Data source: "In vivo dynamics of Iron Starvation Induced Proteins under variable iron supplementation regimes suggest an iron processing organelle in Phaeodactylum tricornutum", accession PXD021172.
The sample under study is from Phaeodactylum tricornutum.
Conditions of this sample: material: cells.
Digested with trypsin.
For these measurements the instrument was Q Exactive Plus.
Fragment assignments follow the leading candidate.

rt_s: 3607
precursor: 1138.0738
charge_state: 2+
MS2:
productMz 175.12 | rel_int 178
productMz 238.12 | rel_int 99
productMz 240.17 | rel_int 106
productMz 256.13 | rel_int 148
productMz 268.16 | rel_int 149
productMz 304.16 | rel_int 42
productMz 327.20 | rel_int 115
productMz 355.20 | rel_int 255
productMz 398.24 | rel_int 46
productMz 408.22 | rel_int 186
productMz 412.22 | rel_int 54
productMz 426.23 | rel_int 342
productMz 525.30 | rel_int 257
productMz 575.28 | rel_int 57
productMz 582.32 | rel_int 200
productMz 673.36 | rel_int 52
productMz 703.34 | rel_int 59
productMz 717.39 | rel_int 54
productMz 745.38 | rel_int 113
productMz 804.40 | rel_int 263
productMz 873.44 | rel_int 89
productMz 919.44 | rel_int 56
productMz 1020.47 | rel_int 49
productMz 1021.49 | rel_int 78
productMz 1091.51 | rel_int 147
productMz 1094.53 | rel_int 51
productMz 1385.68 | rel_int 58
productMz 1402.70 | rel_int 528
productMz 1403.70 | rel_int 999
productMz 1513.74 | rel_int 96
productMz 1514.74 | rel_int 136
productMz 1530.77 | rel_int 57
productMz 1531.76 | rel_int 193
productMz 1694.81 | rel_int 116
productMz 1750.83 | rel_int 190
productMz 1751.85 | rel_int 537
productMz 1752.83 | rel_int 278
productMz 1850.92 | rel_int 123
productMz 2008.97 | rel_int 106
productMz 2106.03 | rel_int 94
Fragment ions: y1 +R (175.12) | y2 +E (304.16) | y6 (673.36) | y7 +M (804.40) | y8 +D (919.44) | y9 +T (1020.47) | y10 +A (1091.51) | y13 +PTL (1402.70) | y16 +GYQ (1750.83) | b2 +[Carbamidomethyl]-IP (268.16) | b3 +S (355.20) | b4 +A (426.23) | b5 +V (525.30) | b6 +G (582.32) | b7 +Y (745.38) | b8 +Q (873.44) | y14-NH3 (1513.74) | b4-H2O (408.22) | a2 (240.17) | a3 (327.20) | a4 (398.24) | a7 (717.39) | internal PSA-H2O (238.12) | internal PSA (256.13) | internal PSAVG (412.22) | internal PSAVGY (575.28) | y14-NH3 M+1 (1514.74)
Possible peptides:
- [Carbamidomethyl]-IPSAVGYQPTLATDMGALQER 70%
Precursor neutral mass: 2274.133 Da